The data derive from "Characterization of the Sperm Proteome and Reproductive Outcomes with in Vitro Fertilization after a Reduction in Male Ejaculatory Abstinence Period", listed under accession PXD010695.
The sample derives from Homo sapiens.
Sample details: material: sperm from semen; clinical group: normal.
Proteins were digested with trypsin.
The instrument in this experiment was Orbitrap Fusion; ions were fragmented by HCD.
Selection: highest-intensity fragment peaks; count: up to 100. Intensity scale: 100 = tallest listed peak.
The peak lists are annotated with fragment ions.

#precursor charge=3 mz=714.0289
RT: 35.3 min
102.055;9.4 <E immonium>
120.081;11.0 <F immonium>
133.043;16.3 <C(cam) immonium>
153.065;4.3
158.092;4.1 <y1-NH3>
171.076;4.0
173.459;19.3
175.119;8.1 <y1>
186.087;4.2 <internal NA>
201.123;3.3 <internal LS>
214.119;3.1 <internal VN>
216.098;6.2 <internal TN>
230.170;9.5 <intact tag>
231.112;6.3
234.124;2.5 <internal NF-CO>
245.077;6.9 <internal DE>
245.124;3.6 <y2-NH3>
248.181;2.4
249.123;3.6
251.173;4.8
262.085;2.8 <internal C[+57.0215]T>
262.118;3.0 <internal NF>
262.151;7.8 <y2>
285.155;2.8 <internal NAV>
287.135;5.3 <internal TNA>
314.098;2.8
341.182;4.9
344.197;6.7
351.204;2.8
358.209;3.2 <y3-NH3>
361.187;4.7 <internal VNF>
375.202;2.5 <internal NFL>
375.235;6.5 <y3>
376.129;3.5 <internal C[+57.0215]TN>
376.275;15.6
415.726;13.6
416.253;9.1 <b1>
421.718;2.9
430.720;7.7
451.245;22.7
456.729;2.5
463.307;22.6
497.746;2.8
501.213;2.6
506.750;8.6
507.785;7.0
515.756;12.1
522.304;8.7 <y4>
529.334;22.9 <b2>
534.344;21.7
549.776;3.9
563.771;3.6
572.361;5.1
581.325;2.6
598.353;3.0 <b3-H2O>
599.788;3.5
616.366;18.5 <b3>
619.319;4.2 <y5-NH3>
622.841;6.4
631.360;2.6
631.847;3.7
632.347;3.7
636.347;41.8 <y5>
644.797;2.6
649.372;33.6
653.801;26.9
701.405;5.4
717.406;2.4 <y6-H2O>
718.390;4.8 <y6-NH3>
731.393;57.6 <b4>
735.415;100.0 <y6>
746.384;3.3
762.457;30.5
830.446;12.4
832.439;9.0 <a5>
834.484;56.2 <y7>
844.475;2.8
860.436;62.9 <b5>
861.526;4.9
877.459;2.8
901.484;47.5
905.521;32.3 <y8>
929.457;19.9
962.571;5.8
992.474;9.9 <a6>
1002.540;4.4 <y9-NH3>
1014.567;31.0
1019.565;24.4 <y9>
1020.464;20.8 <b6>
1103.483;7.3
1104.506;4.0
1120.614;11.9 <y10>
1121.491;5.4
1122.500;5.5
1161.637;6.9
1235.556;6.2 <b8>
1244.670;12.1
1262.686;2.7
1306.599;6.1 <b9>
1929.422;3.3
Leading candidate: [+229.1629]-WLSDEC[+57.0215]TNAVVNFLSR
Confidence in the match: 99%
Alternative assignments: nothing close
Calculated mass: 2139.0622 Da
Precursor error: +1.3 ppm
Explained intensity: 56%
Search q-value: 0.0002
Protein's organism: Homo sapiens
Stretches of unproven order: none